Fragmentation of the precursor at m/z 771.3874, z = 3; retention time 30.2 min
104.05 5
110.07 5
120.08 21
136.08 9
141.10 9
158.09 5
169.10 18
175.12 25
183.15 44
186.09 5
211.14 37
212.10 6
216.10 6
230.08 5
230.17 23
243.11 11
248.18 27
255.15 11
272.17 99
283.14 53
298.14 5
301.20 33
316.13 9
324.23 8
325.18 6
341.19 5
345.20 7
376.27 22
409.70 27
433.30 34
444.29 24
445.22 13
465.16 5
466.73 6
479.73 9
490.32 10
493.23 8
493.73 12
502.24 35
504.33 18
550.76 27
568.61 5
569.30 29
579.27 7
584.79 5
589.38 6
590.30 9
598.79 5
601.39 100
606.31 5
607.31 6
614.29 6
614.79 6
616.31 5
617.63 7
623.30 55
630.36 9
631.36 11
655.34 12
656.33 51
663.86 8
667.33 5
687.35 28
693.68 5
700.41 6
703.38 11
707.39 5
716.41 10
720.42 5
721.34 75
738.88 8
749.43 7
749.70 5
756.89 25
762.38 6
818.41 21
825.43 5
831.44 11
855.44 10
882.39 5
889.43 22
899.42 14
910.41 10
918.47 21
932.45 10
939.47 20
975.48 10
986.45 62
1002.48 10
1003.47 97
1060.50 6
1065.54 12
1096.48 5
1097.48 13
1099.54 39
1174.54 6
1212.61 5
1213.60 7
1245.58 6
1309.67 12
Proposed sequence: [+229.1629]-M[+15.9949]QTDPANPLLSQDSPAEPR
Estimated confidence: high, 99%
PTMs: a TMT 6/10/11-plex tag on the N-terminus and oxidation on M1
Chemical formula: C94[13C]4H159N26[15N]O35S
Calculated mass: 2311.1317 Da
Explained intensity: 42%
Bonds covered: 12 of 18
Taxon: Oceanidesulfovibrio marinus
Measured neutral mass: 2311.140 Da
Labelled peaks: 104.05 [M immonium], 158.09 [y1-NH3], 175.12 [y1], 230.17 [cleaved tag], 255.15 [y2-NH3], 272.17 [y2], 283.14 [PAN internal], 298.14 [PAE internal], 324.23 [PLL internal], 325.18 [NPL internal], 493.73 [y9 2+], 569.30 [y5], 606.31 [b3], 655.34 [y12 2+], 656.33 [y6], 721.34 [b4], 738.88 [y14-H2O 2+], 825.43 [b6-CH4SO], 882.39 [y8-NH3], 889.43 [b6], 899.42 [y8], 939.47 [b7-CH4SO], 986.45 [y9], 1003.47 [b7], 1099.54 [y10], 1212.61 [y11], 1213.60 [b9], 1309.67 [y12]

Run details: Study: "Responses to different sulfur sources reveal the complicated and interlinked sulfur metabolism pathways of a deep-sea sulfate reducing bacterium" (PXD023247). Sample origin: Oceanidesulfovibrio marinus. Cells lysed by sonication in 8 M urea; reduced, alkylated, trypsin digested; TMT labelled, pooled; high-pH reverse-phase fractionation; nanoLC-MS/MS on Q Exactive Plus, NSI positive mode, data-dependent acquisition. The sample: run type: fraction series; strain: CS1; material: cells. enzyme=trypsin. Spectra were acquired by HCD fragmentation; the instrument was Q Exactive Plus.